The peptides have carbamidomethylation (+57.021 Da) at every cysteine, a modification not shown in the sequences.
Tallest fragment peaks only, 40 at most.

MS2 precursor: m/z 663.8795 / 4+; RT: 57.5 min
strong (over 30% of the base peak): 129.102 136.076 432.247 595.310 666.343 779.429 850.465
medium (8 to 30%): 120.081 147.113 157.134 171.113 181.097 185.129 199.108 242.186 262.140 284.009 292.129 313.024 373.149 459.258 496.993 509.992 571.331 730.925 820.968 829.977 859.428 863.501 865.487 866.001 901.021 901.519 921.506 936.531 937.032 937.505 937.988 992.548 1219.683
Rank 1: GVIAGLNVLRIINEPTAAAIAYGLDK (0.90)
Chemical formula: C120H202N32O35
Calculated monoisotopic mass: 2651.5010 Da
Precursor error: -4.6 ppm
Protein's organism: Homo sapiens
Precursor neutral mass: 2651.489 Da
Identified fragments: 129.102 is a2, 136.076 is Imm-Y, 147.113 is y1, 157.134 is int. IA-28, 171.113 is int. GL, 181.097 is int. PT-18, 185.129 is int. IA, 199.108 is int. PT, 242.186 is a3, 262.140 is y2, 292.129 is int. AYG, 432.247 is y4, 595.310 is y5, 666.343 is y6, 779.429 is y7, 850.465 is y8, 921.506 is y9, 992.548 is y10

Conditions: The material is from Homo sapiens. Precursor fragmentation: HCD.